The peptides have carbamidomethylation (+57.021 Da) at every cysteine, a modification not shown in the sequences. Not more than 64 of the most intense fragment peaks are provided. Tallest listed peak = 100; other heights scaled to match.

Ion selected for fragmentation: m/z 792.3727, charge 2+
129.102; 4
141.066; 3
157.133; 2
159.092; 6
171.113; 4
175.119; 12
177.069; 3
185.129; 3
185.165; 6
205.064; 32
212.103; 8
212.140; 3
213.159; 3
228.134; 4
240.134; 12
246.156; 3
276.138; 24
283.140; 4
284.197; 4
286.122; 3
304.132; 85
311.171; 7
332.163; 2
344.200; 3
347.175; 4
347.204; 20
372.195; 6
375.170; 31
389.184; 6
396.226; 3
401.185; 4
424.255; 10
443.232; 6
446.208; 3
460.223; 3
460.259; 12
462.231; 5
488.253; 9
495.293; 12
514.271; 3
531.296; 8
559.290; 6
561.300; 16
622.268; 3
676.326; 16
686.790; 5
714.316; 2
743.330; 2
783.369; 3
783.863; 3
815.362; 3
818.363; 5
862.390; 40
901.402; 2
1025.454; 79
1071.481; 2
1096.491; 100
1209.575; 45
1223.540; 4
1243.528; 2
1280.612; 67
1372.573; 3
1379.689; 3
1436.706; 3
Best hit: M(+15.99)GVALAYADDVDTAR [99%]
PTMs: oxidation on M1
Theoretical neutral mass: 1582.7297 Da
Precursor mass error: +0.7 ppm
Matched intensity: 87%
Cleavages seen: 13 of 14
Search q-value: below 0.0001
Source protein: Formate-dependent phosphoribosylglycinamide formyltransferase (purT, Q0KAH8)
Protein's organism: Cupriavidus necator
Observed mass: 1582.731 Da
Stretches of unproven order: A8-D9
Fragment annotation:
129.102; 4 = none
141.066; 3 = b2-CH4SO
157.133; 2 = int. AL-CO
159.092; 6 = none
171.113; 4 = int. VA
175.119; 12 = y1
177.069; 3 = a2
185.129; 3 = int. AL
185.165; 6 = none
205.064; 32 = b2
212.103; 8 = none
212.140; 3 = none
213.159; 3 = none
228.134; 4 = int. GVA
240.134; 12 = b3-CH4SO
246.156; 3 = y2
276.138; 24 = a3
283.140; 4 = none
284.197; 4 = int. VAL
286.122; 3 = b3-H2O
304.132; 85 = b3
311.171; 7 = b4-CH4SO
332.163; 2 = none
344.200; 3 = none
347.175; 4 = a4
347.204; 20 = y3
372.195; 6 = none
375.170; 31 = b4
389.184; 6 = none
396.226; 3 = none
401.185; 4 = none
424.255; 10 = b5-CH4SO
443.232; 6 = none
446.208; 3 = none
460.223; 3 = none
460.259; 12 = a5
462.231; 5 = y4
488.253; 9 = b5
495.293; 12 = b6-CH4SO
514.271; 3 = none
531.296; 8 = a6
559.290; 6 = b6
561.300; 16 = y5
622.268; 3 = none
676.326; 16 = y6
686.790; 5 = none
714.316; 2 = none
743.330; 2 = none
783.369; 3 = p-H2O^2+
783.863; 3 = p-NH3^2+
815.362; 3 = none
818.363; 5 = none
862.390; 40 = y8
901.402; 2 = none
1025.454; 79 = y9
1071.481; 2 = none
1096.491; 100 = y10
1209.575; 45 = y11
1223.540; 4 = none
1243.528; 2 = none
1280.612; 67 = y12
1372.573; 3 = none
1379.689; 3 = y13
1436.706; 3 = y14

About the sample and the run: The sample material stems from Cupriavidus necator H16. Conditions of this sample: strain: H16 (DSM 428); genome: GCA_000009285.2; material: whole cells; setting: chemostat steady state; medium: minimal medium, ammonium limitation (fructose carbon source); dilution rate: 0.20 per hour. Peptides were generated by digestion with trypsin. Spectra were acquired by HCD fragmentation; the instrument was Q Exactive HF.